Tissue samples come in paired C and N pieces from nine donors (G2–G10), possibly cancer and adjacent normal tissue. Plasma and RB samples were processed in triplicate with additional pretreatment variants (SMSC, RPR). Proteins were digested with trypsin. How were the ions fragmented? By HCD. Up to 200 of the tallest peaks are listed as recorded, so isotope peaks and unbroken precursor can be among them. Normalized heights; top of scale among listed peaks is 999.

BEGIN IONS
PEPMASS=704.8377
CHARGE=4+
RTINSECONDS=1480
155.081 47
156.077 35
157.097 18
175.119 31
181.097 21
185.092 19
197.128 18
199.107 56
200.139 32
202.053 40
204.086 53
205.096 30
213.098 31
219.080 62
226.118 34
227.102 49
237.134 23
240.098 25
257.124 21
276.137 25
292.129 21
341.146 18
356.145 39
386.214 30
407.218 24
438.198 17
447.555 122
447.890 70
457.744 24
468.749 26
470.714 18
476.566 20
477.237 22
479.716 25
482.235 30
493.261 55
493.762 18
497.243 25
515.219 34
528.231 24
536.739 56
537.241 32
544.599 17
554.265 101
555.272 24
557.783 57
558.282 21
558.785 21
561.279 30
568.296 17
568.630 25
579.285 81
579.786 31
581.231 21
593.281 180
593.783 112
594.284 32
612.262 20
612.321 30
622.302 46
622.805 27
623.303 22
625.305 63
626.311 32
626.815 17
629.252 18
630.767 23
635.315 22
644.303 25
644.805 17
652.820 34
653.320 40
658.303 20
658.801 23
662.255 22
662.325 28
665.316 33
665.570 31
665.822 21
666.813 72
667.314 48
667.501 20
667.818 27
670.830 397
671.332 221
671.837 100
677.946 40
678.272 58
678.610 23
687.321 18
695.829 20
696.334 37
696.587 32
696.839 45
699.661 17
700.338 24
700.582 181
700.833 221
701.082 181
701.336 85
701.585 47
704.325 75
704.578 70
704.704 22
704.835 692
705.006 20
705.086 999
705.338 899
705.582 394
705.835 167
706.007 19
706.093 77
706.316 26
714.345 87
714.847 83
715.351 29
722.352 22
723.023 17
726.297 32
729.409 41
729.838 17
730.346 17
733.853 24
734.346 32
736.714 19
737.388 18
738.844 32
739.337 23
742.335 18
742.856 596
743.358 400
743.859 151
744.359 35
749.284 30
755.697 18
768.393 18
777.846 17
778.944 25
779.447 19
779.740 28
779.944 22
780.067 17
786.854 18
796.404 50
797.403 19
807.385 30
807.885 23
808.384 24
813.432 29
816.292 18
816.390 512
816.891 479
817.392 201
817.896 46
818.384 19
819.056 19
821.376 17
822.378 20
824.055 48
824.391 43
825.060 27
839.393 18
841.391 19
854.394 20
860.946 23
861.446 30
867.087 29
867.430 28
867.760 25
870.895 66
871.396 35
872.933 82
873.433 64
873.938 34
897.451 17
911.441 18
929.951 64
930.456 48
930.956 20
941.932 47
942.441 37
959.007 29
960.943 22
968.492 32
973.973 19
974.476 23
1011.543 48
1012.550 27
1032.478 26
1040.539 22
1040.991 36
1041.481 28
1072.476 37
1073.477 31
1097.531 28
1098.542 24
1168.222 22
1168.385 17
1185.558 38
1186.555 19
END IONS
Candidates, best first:
* AM(+15.99)KPPGGESSNLFGSPEEATPSSRPNR: 0.99
Molecular formula: C117H186N36O43S | Mass error: +0.8 ppm | Explained intensity: 72% | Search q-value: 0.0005
Annotation:
155.08: b2-CH4SO+
157.10: internal SP-CO
175.12: y1+
181.10: internal TP-H2O
185.09: internal SP
199.11: internal TP
205.10: internal FG
219.08: b2+
227.10: internal PE
276.14: internal M(+15.99)K
292.13: internal FGS
341.15: internal PGGE
356.15: internal PEE
386.21: y3+
407.22: y7++
438.20: internal PPGGE
447.56: y12+++
447.89: y12+++ isotope
457.74: y8++
470.71: b10-H2O++
476.57: y13+++
479.72: b10++
493.26: y9++
493.76: y9++ isotope
528.23: b11-NH3++
536.74: b11++
537.24: b11++ isotope
544.60: y15+++
557.78: y10++
558.28: y10++ isotope
558.79: y10++ 2nd isotope
593.28: b12++
593.78: b12++ isotope
594.28: b12++ 2nd isotope
612.32: y5-NH3+
622.30: y11++
622.81: y11++ isotope
623.30: y11++ 2nd isotope
658.30: b13-NH3++
658.80: b13-NH3++ isotope
666.81: b13++
667.31: b13++ isotope
667.82: b13++ 2nd isotope
670.83: y12++
671.33: y12++ isotope
671.84: y12++ 2nd isotope
700.34: prec-H2O++++
700.58: prec-NH3++++
700.83: prec-NH3++++ isotope
701.08: prec-NH3++++ 2nd isotope
701.34: prec-NH3++++ 3rd isotope
704.84: prec++++
705.09: prec++++ isotope
705.34: prec++++ 2nd isotope
714.35: y13++
714.85: y13++ isotope
715.35: y13++ 2nd isotope
729.84: b15-H2O++
730.35: b15-H2O++ isotope
733.85: y14-H2O++
734.35: y14-NH3++
738.84: b15++
742.86: y14++
743.36: y14++ isotope
743.86: y14++ 2nd isotope
744.36: y14++ 3rd isotope
796.40: y7-NH3+
797.40: y7-NH3+ isotope
807.39: y15-H2O++
807.89: y15-H2O++ isotope
808.38: y15-H2O++ 2nd isotope
813.43: y7+
816.39: y15++
816.89: y15++ isotope
817.39: y15++ 2nd isotope
817.90: y15++ 3rd isotope
824.06: y24+++
824.39: y24+++ isotope
872.93: y16++
873.43: y16++ isotope
873.94: y16++ 2nd isotope
897.45: y8-NH3+
929.95: y17++
930.46: y17++ isotope
930.96: y17++ 2nd isotope
968.49: y9-NH3+
1072.48: b11+
1073.48: b11+ isotope
1097.53: y10-NH3+
1098.54: y10-NH3+ isotope
1185.56: b12+
1186.56: b12+ isotope